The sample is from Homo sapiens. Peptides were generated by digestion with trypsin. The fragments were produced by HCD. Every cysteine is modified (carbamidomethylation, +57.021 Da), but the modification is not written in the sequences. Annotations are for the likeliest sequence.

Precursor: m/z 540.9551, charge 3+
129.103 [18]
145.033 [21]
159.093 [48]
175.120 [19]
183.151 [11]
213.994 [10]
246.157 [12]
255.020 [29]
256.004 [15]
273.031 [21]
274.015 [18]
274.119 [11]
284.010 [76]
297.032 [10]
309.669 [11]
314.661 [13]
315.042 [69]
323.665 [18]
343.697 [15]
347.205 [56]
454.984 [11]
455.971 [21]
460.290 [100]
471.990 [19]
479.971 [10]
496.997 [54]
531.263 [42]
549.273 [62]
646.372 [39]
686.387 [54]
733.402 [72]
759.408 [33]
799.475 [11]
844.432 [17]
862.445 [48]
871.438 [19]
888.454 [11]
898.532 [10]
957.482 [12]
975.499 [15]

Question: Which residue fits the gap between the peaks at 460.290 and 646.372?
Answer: Taking the difference yields 186.082, in agreement with tryptophan (W), residue mass 186.079.

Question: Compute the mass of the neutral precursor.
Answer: Subtract 1.00728 from the m/z and multiply the result by 3: 1619.843 Da.

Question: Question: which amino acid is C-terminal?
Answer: Arginine, R.

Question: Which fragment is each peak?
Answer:
m/z 175.12: y1
m/z 246.16: y2
m/z 347.21: y3
m/z 460.29: y4
m/z 646.37: y5
m/z 733.40: y6
m/z 862.45: y7
m/z 549.27: b5
m/z 323.67: b6 2+
m/z 759.41: b7
m/z 888.45: b8
m/z 844.43: y7-H2O
m/z 531.26: b5-H2O
m/z 314.66: b6-H2O 2+
m/z 957.48: b9-H2O
m/z 274.12: int SW
m/z 159.09: immonium W

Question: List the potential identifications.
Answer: {"KM[Oxidation]SVSPLESWLTAR": "99%"}

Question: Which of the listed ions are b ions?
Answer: b5, b6, b7 and b8.

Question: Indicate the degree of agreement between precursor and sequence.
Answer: Taking 540.9520 as the calculated m/z, the error equals +5.8 ppm.

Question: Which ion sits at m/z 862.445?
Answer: m/z 862.445 is labelled y7, which refers to the last 7 residues (ESWLTAR), charge 1+.